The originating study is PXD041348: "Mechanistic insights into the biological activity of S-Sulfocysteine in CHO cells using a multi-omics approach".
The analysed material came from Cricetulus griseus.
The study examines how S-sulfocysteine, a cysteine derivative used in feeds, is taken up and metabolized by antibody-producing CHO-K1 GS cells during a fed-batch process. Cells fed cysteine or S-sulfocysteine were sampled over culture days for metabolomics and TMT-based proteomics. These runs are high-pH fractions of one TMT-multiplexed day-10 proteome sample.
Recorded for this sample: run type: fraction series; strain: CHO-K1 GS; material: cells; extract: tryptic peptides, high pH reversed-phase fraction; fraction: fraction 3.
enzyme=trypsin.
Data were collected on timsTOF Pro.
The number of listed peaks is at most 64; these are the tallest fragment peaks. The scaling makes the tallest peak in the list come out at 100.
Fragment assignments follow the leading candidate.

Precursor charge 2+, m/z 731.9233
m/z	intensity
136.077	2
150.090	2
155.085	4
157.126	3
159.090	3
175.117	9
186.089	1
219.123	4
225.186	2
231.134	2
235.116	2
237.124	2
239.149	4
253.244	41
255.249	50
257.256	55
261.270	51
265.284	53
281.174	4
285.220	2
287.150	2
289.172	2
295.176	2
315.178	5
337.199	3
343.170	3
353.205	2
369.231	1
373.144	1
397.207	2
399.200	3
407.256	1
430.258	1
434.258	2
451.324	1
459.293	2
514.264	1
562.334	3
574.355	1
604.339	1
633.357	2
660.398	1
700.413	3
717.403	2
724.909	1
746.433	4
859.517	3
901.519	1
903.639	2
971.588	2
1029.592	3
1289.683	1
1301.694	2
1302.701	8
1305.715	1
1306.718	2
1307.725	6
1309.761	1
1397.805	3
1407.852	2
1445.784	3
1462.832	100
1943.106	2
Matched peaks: y1 at 175.12, y6 at 717.40, y8 at 901.52, y9 at 1029.59, b1 at 434.26, b3 at 633.36, b4 at 746.43, b5 at 859.52, y3-NH3 at 343.17, precursor at 1462.83
Peptide call: (tmtpro)-EQAIILMNAR (fairly confident, 90%)
Theoretical neutral mass: 1461.8298 Da
Observed mass: 1461.832 Da